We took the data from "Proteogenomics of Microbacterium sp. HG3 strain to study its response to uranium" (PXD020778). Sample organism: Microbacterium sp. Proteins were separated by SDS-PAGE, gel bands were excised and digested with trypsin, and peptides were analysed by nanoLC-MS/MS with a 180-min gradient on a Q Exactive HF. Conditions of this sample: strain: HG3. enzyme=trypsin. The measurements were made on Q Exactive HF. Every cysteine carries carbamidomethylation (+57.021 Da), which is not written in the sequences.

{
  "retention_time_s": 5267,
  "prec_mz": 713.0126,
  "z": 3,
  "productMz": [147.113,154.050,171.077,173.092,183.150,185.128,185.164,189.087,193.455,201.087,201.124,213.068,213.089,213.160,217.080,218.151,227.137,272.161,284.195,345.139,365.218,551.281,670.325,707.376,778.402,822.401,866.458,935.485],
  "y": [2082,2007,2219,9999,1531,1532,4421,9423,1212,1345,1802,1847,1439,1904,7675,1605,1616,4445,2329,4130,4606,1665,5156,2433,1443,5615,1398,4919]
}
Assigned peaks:
ion	m/z
y1	147.113
internal AE-CO	173.092
internal VL-CO	185.164
a2	189.087
internal AE	201.087
y2-NH3	201.124
internal VL	213.160
b2	217.080
y2	218.151
b3	345.139
y3	365.218
y5	551.281
y7	707.376
y8	822.401
y9	935.485
Putative peptide: SEQAEDISDKVLDGVADFAK - 0.90
Modified residues: none; Elemental formula: C91H145N23O36; Monoisotopic mass: 2136.0223 Da; Precursor error: -2.9 ppm; Share of listed intensity explained: 69%; Backbone bonds with an ion: 9 of 19; Precursor neutral mass: 2136.016 Da; Residues whose order the peaks leave open: S1-E2, A4-V11, G14-V15, A16-D17